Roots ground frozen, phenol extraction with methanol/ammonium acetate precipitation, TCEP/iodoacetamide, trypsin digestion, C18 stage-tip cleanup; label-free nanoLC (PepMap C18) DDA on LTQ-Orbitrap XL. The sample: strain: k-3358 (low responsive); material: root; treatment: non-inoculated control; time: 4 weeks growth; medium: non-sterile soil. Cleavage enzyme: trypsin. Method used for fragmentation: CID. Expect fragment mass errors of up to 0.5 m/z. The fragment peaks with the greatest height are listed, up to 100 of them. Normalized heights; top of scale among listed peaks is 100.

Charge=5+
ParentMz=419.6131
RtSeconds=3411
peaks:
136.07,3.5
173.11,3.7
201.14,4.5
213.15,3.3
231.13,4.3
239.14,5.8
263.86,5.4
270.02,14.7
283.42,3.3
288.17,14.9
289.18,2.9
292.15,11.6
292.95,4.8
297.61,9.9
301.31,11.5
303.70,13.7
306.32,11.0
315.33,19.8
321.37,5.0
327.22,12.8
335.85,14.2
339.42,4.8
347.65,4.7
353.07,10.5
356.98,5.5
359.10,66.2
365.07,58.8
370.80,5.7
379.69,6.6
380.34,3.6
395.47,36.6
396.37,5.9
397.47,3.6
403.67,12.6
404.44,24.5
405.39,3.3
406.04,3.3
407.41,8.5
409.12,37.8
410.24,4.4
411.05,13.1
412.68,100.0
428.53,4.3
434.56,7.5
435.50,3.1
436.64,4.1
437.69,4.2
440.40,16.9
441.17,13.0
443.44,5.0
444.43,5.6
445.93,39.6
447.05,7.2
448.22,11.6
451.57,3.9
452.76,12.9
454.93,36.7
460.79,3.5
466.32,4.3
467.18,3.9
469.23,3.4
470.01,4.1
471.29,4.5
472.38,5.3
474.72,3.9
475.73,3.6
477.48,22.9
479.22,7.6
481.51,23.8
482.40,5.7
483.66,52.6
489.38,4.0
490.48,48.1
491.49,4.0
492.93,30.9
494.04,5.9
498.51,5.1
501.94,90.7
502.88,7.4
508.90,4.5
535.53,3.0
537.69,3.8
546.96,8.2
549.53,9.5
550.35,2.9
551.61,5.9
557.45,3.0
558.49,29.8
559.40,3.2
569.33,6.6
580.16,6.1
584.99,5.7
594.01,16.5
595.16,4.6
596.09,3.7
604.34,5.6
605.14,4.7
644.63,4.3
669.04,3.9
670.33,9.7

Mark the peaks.
m/z 288.17: y2 +LR
m/z 569.33: y5 +SGH
m/z 670.33: y6 +T
m/z 335.85: y6^2
m/z 404.44: y7^2 +H
m/z 454.93: y8^2 +T
m/z 490.48: y9^2 +A
m/z 546.96: y10^2 +L
m/z 365.07: y10^3
m/z 292.15: b2 +YK
m/z 315.33: b5^2 +HSL
m/z 501.94: b8^2 +EED
m/z 558.49: b9^2 +L
m/z 594.01: b10^2 +A

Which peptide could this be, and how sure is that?
YKHSLEEDLATHTSGHLR
Conf.: secure

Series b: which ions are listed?
b2, b5, b8, b9 and b10.

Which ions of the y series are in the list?
y2, y5, y6, y7, y8, y9 and y10.